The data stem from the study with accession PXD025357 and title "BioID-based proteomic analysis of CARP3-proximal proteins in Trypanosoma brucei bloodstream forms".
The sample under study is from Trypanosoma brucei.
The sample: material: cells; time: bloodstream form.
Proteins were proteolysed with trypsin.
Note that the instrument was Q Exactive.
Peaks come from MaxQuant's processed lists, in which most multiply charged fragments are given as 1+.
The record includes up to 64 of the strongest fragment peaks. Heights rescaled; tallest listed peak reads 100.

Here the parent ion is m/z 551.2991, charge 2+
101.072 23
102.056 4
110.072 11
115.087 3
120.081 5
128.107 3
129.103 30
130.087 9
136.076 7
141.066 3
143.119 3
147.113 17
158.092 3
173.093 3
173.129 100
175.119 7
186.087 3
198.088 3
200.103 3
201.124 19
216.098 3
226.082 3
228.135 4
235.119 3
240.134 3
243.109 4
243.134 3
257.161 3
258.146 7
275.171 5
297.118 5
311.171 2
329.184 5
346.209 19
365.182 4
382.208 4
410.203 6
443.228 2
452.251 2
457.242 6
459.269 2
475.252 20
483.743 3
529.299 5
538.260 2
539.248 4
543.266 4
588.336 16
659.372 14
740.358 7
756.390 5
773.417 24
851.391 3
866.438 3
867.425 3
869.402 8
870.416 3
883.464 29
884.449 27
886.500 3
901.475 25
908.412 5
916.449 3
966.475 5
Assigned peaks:
ion	m/z
y1+ +K	147.113
y2+ +Q	275.171
y3+ +A	346.209
y4+ +E	475.252
y5+ +L	588.336
y6+ +A	659.372
y7+ +N	773.417
y8+ +Q	901.475
b2+ +TV	201.124
b3+ +Q	329.184
b4+ +N	443.228
b7+ +ALE	756.390
y1-H2O+	129.103
y1-NH3+	130.087
y2-H2O+	257.161
y2-NH3+	258.146
y4-H2O+	457.242
y8-H2O+	883.464
y8-NH3+	884.449
b3-H2O+	311.171
a2+	173.129
int(NA-CO)	158.092
int(NA)	186.087
int(AQ)	200.103
int(VQ)	228.135
int(QN)	243.109
int(LE)	243.134
imm Q	101.072
imm E	102.056
Best match: TVQNALEAQK
Probability correct: 99%
Also possible: n/a
PTMs: none
Chemical formula: C46H80N14O17
Calculated monoisotopic mass: 1100.5826 Da
Share of listed intensity explained: 75%
Cleavages seen: 8 of 9
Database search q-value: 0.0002
From protein: Protein translation factor SUI1 homolog, putative (Tb11.02.3595, Q385I4)
Protein positions: 16-25
Species: Trypanosoma brucei
Observed mass: 1100.584 Da
Order not fixed by the main ion series: T1-V2